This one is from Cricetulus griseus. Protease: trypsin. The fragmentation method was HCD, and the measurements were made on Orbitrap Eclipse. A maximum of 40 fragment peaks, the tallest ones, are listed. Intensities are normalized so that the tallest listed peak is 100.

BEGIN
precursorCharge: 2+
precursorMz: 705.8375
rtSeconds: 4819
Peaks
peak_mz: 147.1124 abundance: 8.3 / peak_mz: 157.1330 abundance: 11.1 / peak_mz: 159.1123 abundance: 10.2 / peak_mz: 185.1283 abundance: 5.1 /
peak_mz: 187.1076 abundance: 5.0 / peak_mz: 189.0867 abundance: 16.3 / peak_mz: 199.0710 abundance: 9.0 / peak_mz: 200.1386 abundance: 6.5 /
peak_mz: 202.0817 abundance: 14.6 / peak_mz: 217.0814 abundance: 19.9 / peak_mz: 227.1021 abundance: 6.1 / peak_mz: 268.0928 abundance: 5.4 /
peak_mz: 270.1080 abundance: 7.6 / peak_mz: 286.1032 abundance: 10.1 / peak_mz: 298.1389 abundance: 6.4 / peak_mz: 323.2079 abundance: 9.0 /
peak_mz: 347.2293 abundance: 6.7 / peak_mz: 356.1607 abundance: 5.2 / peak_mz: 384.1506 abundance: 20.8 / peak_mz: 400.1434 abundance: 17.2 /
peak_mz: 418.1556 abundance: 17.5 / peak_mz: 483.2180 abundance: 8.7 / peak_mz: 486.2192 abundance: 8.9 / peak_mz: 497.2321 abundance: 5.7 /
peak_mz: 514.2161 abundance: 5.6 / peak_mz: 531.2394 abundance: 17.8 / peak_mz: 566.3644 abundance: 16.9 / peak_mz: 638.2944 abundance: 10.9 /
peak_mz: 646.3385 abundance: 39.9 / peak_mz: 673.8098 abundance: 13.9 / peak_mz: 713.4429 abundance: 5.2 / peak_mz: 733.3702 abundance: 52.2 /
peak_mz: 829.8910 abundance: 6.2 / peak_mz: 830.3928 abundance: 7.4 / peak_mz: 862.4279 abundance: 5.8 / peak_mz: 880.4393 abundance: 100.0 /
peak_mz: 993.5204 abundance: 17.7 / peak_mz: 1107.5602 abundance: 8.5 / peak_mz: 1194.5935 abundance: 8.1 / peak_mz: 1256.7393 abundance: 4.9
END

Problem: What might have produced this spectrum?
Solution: DTSNIFSPSDSLK
Match probability: 0.99

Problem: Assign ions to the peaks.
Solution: 880.4393 y8, 733.3702 y7, 646.3385 y6, 217.0814 b2, 531.2394 b5, 993.5204 y9, 418.1556 b4, 400.1434 b4-H2O, 189.0867 a2, 202.0817 int. SN, 286.1032 b3-H2O, 199.0710 b2-H2O, 1107.5602 y10, 147.1124 y1, 1194.5935 y11, 347.2293 y3, 862.4279 y8-H2O, 514.2161 b5-NH3